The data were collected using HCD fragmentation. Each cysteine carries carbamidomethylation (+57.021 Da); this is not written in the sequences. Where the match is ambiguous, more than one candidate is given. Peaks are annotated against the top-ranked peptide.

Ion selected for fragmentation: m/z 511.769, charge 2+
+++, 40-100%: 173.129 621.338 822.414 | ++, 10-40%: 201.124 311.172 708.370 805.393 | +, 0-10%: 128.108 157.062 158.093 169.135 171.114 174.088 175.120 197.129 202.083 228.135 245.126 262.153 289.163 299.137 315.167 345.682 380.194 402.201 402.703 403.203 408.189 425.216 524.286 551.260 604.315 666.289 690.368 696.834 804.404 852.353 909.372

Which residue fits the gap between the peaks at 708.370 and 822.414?
The gap comes to 114.044. The residue that fits is asparagine (N), residue mass 114.043.

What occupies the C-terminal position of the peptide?
Arginine, written R.

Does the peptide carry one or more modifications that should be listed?
No reportable modification.

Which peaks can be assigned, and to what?
y1 +R 175.120
y2 +S 262.153
y3 +Y 425.216
y4 +V 524.286
y5 +P 621.338
y5^2 311.172
y6 +S 708.370
y7 +N 822.414
b2 +SI 201.124
b3 +N 315.167
b4 +S 402.201
y1-NH3 158.093
y2-NH3 245.126
y3-NH3 408.189
y5-NH3 604.315
y6-H2O^2 345.682
y7-H2O 804.404
y7-NH3 805.393
y7-H2O^2 402.703
a2 173.129
internal-PV-CO 169.135
internal-NS-CO 174.088
internal-PV 197.129
internal-NS 202.083
internal-IN 228.135
internal-NSP 299.137

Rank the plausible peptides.
SINSPVYSR
Est. probability: 99%

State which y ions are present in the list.
y1, y2, y3, y4, y5, y6 and y7.

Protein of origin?
Actin-binding LIM protein 1 (ABLIM1, O14639), residues 455 to 463.